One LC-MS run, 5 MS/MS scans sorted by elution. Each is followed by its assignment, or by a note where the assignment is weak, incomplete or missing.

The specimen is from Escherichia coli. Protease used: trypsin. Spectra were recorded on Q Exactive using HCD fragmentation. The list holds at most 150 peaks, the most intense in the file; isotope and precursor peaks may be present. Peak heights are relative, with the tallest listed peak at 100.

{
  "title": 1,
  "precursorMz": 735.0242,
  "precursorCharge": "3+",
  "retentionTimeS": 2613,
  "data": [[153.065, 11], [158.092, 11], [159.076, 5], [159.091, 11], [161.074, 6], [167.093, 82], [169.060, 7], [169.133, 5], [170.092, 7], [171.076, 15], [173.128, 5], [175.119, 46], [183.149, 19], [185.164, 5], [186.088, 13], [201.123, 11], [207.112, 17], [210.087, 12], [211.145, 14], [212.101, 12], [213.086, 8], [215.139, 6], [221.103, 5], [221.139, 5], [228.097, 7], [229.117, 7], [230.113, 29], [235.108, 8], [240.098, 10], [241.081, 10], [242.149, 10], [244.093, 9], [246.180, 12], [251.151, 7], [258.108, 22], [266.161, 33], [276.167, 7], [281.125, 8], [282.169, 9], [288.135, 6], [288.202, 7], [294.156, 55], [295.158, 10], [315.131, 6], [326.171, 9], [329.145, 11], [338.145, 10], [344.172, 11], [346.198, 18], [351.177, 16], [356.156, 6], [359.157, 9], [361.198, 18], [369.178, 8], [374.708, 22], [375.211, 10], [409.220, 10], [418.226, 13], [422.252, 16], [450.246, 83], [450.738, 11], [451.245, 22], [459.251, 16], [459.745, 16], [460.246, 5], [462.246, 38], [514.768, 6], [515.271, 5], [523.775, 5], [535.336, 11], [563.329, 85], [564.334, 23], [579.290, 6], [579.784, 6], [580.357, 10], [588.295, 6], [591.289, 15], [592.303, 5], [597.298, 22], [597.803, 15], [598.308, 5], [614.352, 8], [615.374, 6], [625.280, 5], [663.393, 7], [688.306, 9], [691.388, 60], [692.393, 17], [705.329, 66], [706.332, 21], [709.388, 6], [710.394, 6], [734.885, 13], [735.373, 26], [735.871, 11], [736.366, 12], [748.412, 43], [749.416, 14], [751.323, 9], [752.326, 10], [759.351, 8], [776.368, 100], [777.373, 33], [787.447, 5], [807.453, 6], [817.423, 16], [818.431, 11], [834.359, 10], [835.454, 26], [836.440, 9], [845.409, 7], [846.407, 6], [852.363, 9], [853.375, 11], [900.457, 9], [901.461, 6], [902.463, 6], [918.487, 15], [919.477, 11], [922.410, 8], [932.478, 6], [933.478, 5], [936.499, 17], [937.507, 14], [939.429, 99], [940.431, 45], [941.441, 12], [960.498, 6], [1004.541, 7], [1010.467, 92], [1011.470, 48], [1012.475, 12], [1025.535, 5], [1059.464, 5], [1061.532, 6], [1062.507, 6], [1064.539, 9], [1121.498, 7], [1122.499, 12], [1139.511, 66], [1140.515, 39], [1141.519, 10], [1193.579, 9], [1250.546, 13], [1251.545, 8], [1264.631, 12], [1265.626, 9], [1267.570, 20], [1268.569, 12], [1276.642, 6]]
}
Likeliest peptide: H[Carbamidomethyl]VGVLQGSTQEAYANETWR
Conf.: low
Not ruled out: [Carbamidomethyl]-HVGVLQGSTQEAYANETWR (very low)
These differ only in where the modification sits.
Peak assignments for the first candidate:
* 776.368 = y6
* 939.429 = y7
* 1010.467 = y8
* 563.329 = b5
* 450.246 = b4
* 167.093 = a1
* 1139.511 = y9
* 705.329 = y5
* 691.388 = b6
* 294.156 = b2
* 1011.470 = y8 M+1
* 175.119 = y1
* 940.431 = y7 M+1
* 748.412 = b7
* 1140.515 = y9 M+1
* 462.246 = y3
* 266.161 = a2
* 777.373 = y6 M+1
* 230.113 = internal TQ
* 564.334 = b5 M+1
* 374.708 = b7^2+
* 451.245 = b4 M+1
* 597.298 = b11^2+
* 258.108 = internal QE
* 706.332 = y5 M+1
* 1267.570 = y10
* 361.198 = y2
* 346.198 = b6^2+
* 692.393 = b6 M+1
* 207.112 = internal AY-CO
* 459.745 = b9-H2O^2+
* 351.177 = b3
* 422.252 = a4
* 918.487 = b9-H2O
* 591.289 = y4
* 597.803 = b11^2+ M+1
* 749.416 = b7 M+1
* 186.088 = internal QG
* 418.226 = b8^2+
* 1250.546 = y10-NH3
* 1264.631 = b12
* 1012.475 = y8 M+2
* 941.441 = y7 M+2
* 1268.569 = y10 M+1
* 212.101 = internal TQ-H2O
* 344.172 = y2-NH3
* 329.145 = internal QEA
* 158.092 = y1-NH3
* 159.091 = W immonium
* 535.336 = a5
* 375.211 = b7^2+ M+1
* 242.149 = internal LQ
* 1141.519 = y9 M+2
* 295.158 = b2 M+1
* 240.098 = internal QE-H2O
* 409.220 = b8-H2O^2+
* 688.306 = y5-NH3
* 1193.579 = b11
* 359.157 = internal TQE
* 282.169 = b5^2+
* 1064.539 = b10
* 244.093 = internal NE
* 1265.626 = b12 M+1
* 235.108 = internal AY
* 1251.545 = y10-NH3 M+1
* 922.410 = y7-NH3
* 1121.498 = y9-H2O
* 663.393 = a6
* 315.131 = internal ANE
* 288.135 = internal TW
* 588.295 = b11-H2O^2+
* 598.308 = b11^2+ M+2
* 460.246 = b9-H2O^2+ M+1
* 625.280 = y10-H2O^2+
* 523.775 = b10-H2O^2+

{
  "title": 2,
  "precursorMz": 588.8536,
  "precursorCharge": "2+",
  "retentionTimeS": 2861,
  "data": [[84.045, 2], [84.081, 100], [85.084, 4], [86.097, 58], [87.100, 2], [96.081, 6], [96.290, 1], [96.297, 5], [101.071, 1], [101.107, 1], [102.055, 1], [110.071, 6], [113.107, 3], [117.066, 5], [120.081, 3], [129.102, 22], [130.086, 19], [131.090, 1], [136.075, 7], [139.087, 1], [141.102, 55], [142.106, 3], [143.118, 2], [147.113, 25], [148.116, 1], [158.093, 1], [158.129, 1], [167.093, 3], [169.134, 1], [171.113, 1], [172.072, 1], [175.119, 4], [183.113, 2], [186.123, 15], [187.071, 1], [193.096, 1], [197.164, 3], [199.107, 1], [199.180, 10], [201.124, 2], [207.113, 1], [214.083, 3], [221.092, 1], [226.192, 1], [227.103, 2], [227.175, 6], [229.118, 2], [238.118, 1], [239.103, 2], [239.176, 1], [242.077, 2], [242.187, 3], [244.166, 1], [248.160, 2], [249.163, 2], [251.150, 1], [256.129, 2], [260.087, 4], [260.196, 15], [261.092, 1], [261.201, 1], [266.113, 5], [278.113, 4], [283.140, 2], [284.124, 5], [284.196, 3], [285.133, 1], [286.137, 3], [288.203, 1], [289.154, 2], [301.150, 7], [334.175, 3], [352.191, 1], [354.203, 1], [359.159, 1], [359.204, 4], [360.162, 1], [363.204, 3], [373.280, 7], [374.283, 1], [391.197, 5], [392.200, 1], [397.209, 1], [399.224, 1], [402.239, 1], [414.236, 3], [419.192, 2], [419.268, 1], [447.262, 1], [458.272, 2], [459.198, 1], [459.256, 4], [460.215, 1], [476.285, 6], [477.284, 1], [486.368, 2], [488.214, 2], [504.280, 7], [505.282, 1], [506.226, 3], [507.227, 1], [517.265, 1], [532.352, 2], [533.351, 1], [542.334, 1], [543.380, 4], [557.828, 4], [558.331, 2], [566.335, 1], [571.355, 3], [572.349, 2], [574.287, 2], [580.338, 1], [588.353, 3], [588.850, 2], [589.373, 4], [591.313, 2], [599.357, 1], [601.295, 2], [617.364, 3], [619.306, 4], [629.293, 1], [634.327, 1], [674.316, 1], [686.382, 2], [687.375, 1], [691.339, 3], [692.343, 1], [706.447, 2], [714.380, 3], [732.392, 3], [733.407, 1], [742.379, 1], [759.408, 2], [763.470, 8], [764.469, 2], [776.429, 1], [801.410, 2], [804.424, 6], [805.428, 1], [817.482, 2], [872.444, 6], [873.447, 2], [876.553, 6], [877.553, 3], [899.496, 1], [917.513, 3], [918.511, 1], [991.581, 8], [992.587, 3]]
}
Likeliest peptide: [Carbamidomethyl]-KDLGYGLLLK
Conf.: medium
Not ruled out: K[Carbamidomethyl]DLGYGLLLK (very low)
These differ only in where the modification sits.
Peak assignments for the first candidate:
* 84.081 = K-NH3 immonium
* 86.097 = L/I immonium
* 147.113 = y1
* 129.102 = y1-H2O
* 130.086 = y1-NH3
* 186.123 = b1
* 260.196 = y2
* 763.470 = y7
* 991.581 = y9
* 136.075 = Y immonium
* 301.150 = b2
* 373.280 = y3
* 876.553 = y8
* 804.424 = b7
* 284.124 = b2-NH3
* 391.197 = internal LGYG
* 278.113 = internal GYG
* 459.256 = b8^2+
* 85.084 = K-NH3 immonium M+1
* 543.380 = y5
* 286.137 = internal DLG
* 691.339 = b6
* 992.587 = y9 M+1
* 284.196 = internal GLL
* 334.175 = internal LGY
* 917.513 = b8
* 414.236 = b3
* 242.187 = y2-H2O
* 877.553 = y8 M+1
* 764.469 = y7 M+1
* 588.850 = prec^2+
* 706.447 = y6
* 283.140 = b2-H2O
* 87.100 = L/I immonium M+1
* 486.368 = y4
* 674.316 = b6-NH3
* 580.338 = prec-NH3^2+
* 397.209 = b3-NH3
* 447.262 = internal YGLL
* 918.511 = b8 M+1
* 374.283 = y3 M+1
* 776.429 = a7
* 261.201 = y2 M+1
* 692.343 = b6 M+1
* 899.496 = b8-H2O
* 131.090 = y1-NH3 M+1
* 158.129 = a1
* 805.428 = b7 M+1
* 392.200 = internal LGYG M+1
* 101.107 = K immonium
* 148.116 = y1 M+1

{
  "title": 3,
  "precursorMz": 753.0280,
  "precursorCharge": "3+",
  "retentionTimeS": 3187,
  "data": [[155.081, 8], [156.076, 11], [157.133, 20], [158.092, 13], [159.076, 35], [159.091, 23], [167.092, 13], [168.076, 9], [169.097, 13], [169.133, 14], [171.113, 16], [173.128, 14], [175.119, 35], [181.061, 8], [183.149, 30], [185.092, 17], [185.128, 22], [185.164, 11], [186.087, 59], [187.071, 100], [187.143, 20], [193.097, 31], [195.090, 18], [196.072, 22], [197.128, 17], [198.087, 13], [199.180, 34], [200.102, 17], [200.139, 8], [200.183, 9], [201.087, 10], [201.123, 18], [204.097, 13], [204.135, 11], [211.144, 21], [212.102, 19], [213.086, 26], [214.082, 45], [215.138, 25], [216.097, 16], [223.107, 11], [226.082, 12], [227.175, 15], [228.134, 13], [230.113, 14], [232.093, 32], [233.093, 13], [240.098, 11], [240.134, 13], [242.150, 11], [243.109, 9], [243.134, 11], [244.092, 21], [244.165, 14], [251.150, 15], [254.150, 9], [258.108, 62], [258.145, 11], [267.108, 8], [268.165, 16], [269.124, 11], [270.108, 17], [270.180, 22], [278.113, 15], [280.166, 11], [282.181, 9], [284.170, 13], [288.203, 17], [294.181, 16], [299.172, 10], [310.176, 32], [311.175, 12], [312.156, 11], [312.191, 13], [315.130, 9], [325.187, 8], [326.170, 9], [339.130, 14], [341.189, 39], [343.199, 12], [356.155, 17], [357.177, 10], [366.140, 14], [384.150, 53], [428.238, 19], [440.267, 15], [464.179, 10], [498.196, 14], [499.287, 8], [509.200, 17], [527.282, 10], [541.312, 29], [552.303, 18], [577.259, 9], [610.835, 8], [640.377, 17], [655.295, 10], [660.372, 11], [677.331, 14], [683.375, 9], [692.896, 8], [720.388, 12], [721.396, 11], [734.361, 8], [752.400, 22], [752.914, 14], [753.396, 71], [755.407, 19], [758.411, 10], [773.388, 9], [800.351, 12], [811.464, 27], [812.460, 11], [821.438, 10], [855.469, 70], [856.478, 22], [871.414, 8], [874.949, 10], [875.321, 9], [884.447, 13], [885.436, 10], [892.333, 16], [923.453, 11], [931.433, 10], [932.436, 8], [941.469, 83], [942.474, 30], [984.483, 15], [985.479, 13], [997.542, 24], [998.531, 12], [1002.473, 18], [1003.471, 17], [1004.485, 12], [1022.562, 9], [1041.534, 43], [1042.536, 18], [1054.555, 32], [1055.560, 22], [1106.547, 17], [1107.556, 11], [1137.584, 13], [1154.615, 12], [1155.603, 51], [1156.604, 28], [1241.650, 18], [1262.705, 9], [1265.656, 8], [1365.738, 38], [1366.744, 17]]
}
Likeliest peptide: [Carbamidomethyl]-SSYNPDGNPLTIGEDVTVGHK
Conf.: medium
Not ruled out: none in contention
Peak assignments:
* 941.469 = y9
* 384.150 = internal NPDG
* 1155.603 = y11
* 214.082 = b2-H2O
* 341.189 = y3
* 1365.738 = y13
* 232.093 = b2
* 1054.555 = y10
* 942.474 = y9 M+1
* 541.312 = y5
* 1156.604 = y11 M+1
* 1055.560 = y10 M+1
* 755.407 = y7
* 270.108 = internal PDG
* 509.200 = b4
* 640.377 = y6
* 1366.744 = y13 M+1
* 294.181 = internal PLT-H2O
* 892.333 = b8
* 440.267 = y4
* 312.191 = internal PLT
* 240.134 = internal TVG-H2O
* 204.097 = a2
* 284.170 = y2
* 884.447 = y8
* 1137.584 = y11-H2O
* 269.124 = internal GNP
* 923.453 = y9-H2O
* 258.145 = internal TVG
* 874.949 = y17^2+
* 683.375 = y13^2+
* 875.321 = b8-NH3
* 325.187 = internal NPL

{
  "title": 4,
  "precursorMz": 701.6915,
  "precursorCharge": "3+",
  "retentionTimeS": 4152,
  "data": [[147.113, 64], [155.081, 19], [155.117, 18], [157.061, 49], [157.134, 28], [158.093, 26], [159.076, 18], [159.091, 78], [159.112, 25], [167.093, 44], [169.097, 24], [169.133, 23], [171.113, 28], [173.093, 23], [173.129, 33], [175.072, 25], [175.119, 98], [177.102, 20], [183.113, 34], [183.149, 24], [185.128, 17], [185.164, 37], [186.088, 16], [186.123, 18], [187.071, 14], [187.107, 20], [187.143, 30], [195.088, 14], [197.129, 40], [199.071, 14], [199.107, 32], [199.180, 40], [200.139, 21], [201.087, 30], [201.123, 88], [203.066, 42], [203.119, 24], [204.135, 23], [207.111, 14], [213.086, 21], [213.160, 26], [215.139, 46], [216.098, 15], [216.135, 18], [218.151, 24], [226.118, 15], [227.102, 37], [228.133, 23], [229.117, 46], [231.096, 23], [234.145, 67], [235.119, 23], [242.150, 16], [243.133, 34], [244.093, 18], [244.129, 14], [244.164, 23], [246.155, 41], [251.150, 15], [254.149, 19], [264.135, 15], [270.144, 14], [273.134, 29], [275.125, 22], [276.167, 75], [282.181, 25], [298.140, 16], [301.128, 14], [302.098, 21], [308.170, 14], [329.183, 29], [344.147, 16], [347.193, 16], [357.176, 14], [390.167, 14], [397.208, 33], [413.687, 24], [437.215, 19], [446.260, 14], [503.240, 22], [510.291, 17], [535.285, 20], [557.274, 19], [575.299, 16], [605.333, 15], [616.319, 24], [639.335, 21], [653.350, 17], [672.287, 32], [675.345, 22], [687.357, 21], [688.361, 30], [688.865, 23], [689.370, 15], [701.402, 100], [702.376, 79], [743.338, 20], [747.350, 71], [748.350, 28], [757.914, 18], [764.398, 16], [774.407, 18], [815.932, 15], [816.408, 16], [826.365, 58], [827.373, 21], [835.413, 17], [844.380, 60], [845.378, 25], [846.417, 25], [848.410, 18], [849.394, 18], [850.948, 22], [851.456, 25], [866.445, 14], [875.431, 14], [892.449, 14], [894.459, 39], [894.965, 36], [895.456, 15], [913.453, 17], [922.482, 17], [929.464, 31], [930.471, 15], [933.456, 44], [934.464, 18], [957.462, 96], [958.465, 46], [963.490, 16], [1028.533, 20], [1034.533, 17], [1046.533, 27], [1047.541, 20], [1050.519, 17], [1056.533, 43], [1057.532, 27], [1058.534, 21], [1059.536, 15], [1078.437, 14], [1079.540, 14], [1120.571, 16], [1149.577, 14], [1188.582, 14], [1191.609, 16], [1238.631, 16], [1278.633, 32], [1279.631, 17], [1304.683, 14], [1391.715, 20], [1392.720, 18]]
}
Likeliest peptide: SDLSADINEH[Carbamidomethyl]LIVELYSK
Conf.: very low
Not ruled out: none in contention
Peak assignments:
* 234.145 = y2
* 147.113 = y1
* 203.066 = b2
* 894.459 = y15^2+
* 894.965 = y15^2+ M+1
* 397.208 = y3
* 199.107 = y3^2+
* 175.072 = a2
* 851.456 = y14^2+ M+1
* 850.948 = y14^2+
* 639.335 = y5
* 757.914 = y12^2+
* 216.135 = y2-H2O
* 510.291 = y4
* 298.140 = b3-H2O

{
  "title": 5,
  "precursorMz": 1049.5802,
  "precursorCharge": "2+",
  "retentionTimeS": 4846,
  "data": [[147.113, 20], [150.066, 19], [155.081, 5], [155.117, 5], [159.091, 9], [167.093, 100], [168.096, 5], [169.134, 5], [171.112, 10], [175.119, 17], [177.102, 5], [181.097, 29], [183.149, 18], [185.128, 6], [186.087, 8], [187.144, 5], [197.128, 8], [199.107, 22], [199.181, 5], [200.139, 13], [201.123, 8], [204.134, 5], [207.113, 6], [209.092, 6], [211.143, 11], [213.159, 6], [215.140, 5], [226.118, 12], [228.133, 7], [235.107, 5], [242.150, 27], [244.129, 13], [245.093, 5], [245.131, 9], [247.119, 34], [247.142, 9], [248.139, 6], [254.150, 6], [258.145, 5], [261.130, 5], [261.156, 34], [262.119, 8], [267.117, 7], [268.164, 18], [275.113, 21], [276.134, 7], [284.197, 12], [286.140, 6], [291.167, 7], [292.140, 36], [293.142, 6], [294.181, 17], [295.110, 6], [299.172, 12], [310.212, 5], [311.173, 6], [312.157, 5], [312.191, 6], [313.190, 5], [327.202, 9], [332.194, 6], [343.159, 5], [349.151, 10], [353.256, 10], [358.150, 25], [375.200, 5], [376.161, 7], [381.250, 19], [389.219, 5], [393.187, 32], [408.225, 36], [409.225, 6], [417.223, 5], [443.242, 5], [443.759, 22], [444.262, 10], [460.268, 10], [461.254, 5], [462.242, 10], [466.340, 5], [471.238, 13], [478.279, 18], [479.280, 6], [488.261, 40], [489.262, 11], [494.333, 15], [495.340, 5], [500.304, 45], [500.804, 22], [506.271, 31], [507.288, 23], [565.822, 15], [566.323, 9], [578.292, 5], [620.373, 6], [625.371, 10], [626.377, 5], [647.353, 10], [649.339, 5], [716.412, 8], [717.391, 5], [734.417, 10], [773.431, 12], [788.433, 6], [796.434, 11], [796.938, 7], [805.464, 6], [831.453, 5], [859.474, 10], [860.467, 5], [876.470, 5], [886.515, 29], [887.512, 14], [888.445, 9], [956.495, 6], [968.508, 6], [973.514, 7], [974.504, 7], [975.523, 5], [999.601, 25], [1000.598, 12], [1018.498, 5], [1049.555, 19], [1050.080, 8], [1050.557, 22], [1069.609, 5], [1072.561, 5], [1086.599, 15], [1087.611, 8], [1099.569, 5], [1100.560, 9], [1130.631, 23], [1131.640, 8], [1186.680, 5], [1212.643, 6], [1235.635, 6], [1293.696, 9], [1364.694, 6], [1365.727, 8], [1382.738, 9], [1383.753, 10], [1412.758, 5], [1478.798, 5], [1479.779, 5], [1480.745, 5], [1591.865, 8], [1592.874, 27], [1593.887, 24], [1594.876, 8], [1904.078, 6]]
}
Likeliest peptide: H[Carbamidomethyl]PTIPIGLLMYANLVFNK
Conf.: fairly high
Not ruled out: none in contention
Mods: carbamidomethylation on H1
Theoretical neutral mass: 2097.1445 Da
Precursor error: +0.6 ppm
Matched intensity: 65%
Peak assignments:
* 167.093 = a1
* 500.304 = b9^2+
* 488.261 = b4-H2O
* 292.140 = b2
* 408.225 = y3
* 261.156 = y2
* 393.187 = b3
* 506.271 = b4
* 181.097 = internal PT-H2O
* 886.515 = b8
* 1592.874 = y14
* 999.601 = b9
* 1593.887 = y14 M+1
* 507.288 = y4
* 1130.631 = b10
* 500.804 = b9^2+ M+1
* 199.107 = internal PT
* 147.113 = y1
* 381.250 = internal IPIG
* 268.164 = internal PIG
* 478.279 = a4
* 183.149 = internal IP-CO
* 294.181 = internal PTI-H2O
* 565.822 = b10^2+
* 494.333 = internal PIGLL
* 887.512 = b8 M+1
* 244.129 = y2-NH3
* 200.139 = internal NL-CO
* 1000.598 = b9 M+1
* 284.197 = internal IGL
* 299.172 = internal ANL
* 773.431 = b7
* 489.262 = b4-H2O M+1
* 211.143 = internal IP
* 796.434 = b14^2+
* 625.371 = internal PIGLLM
* 171.112 = internal IG
* 647.353 = b11^2+
* 349.151 = internal YAN
* 734.417 = y6
* 1383.753 = y12 M+1
* 1293.696 = b11
* 1382.738 = y12
* 245.131 = internal LM
* 327.202 = internal NLV
* 566.323 = b10^2+ M+1
* 247.142 = internal VF
* 262.119 = internal FN
* 1591.865 = b14
* 716.412 = b6
* 1131.640 = b10 M+1
* 197.128 = internal TI-H2O
* 186.087 = internal AN
* 1365.727 = y12-NH3
* 796.938 = b14^2+ M+1
* 228.133 = internal NL
* 267.117 = internal MY-CO
* 295.110 = internal MY
* 788.433 = y7-NH3
* 1212.643 = y10
* 968.508 = y8
* 805.464 = y7
* 409.225 = y3 M+1
* 1904.078 = y17
* 293.142 = b2 M+1
* 479.280 = a4 M+1
* 207.113 = internal YA-CO
* 213.159 = internal LV
* 312.191 = internal PTI
* 620.373 = y5
* 168.096 = a1 M+1
* 215.140 = internal TI
* 1478.798 = b13
* 626.377 = internal PIGLLM M+1
* 717.391 = y6-NH3
* 495.340 = internal PIGLL M+1
* 235.107 = internal YA
* 187.144 = internal TI-CO
* 1099.569 = y9